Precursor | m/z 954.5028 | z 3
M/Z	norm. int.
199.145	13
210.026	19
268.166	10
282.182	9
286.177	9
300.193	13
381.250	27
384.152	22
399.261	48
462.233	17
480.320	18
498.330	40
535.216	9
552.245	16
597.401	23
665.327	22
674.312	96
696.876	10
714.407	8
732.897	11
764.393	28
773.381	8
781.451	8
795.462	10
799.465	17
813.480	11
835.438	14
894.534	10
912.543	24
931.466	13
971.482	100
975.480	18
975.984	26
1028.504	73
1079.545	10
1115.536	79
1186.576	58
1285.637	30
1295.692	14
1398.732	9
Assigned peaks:
462.233,y4
674.312,y6 +PD
773.381,y7 +V
971.482,y9 +PT
1028.504,y10 +G
1115.536,y11 +S
1186.576,y12 +A
1285.637,y13 +V
1398.732,y14 +L
975.480,y20²⁺
199.145,b2 +VV
286.177,b3 +S
399.261,b4 +L
498.330,b5 +V
597.401,b6 +V
799.465,b8 +SD
912.543,b9 +I
1295.692,b13
268.166,b3-H2O
381.250,b4-H2O
480.320,b5-H2O
781.451,b8-H2O
894.534,b9-H2O
282.182,internal PAL
300.193,internal VSL
384.152,internal PGDN
552.245,internal PGDNPA
975.984,y20²⁺ iso1
Best candidate: VVSLVVSDIPGDNPALVASGPTVPDEASR
Posterior probability: 99%
PTMs: none | Chemical formula: C124H205N33O44 | Monoisotopic mass: 2860.4818 Da | Mass error: +1.7 ppm | Matched intensity: 84% | Backbone bonds with an ion: 17 of 28 | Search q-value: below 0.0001 | Observed mass: 2860.487 Da

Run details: The protein sample was treated with trypsin for digestion. Mass spectrometer: Q Exactive.